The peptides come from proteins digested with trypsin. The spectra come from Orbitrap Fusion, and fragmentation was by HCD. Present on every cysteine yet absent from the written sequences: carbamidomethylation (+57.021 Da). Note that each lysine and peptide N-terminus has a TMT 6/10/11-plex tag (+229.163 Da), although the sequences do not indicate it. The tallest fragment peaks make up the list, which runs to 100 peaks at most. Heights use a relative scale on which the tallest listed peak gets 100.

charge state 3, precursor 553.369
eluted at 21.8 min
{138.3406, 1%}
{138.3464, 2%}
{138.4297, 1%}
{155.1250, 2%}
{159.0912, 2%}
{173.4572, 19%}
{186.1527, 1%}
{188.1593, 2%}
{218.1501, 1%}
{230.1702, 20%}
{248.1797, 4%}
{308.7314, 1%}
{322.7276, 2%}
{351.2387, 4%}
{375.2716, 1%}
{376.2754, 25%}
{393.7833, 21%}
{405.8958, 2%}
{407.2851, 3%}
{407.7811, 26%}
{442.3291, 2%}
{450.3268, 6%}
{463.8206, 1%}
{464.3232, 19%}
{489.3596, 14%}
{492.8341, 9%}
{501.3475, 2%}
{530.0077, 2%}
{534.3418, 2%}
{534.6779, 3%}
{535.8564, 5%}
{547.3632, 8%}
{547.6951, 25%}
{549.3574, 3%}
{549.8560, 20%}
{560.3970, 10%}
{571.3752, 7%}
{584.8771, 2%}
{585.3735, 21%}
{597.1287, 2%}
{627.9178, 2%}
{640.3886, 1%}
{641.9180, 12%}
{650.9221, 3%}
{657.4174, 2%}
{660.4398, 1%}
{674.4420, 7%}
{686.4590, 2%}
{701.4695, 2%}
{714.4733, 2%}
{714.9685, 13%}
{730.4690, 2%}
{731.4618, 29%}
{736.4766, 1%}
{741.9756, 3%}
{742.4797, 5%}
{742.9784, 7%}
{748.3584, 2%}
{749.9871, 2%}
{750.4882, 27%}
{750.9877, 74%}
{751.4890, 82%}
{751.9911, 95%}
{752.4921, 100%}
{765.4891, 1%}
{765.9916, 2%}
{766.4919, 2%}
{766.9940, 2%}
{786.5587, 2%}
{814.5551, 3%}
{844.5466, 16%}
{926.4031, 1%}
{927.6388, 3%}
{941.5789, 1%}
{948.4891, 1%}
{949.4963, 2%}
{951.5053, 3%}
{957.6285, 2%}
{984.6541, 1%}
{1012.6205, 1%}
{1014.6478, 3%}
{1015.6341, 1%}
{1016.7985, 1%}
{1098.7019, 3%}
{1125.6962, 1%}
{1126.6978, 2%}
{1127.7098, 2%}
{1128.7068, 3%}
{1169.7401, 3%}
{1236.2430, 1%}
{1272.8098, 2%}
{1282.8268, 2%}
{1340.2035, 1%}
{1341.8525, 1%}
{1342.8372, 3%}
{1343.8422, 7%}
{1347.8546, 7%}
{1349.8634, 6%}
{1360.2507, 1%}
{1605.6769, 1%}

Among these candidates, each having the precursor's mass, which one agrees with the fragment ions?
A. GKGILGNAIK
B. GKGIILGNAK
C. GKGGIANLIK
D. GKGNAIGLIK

A, that is, GKGILGNAIK. Compare the matched b and y ions: 24 for A, 15 for B, 12 for C and 12 for D.

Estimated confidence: 99%
Fragment ions:
- 230.1702: whole tag
- 322.7276: b2 2+
- 351.2387: b3 2+
- 376.2754: y1
- 407.7811: b4 2+
- 464.3232: b5 2+
- 489.3596: y2
- 492.8341: b6 2+
- 547.3632: precursor-H2O 3+
- 547.6951: precursor-NH3 3+
- 549.8560: b7 2+
- 560.3970: y3
- 585.3735: b8 2+
- 641.9180: b9 2+
- 657.4174: y4-NH3
- 674.4420: y4
- 686.4590: y9 2+
- 701.4695: b3
- 731.4618: y5
- 786.5587: a4
- 814.5551: b4
- 844.5466: y6
- 927.6388: b5
- 957.6285: y7
- 984.6541: b6
- 1014.6478: y8
- 1098.7019: b7
- 1169.7401: b8
- 1282.8268: b9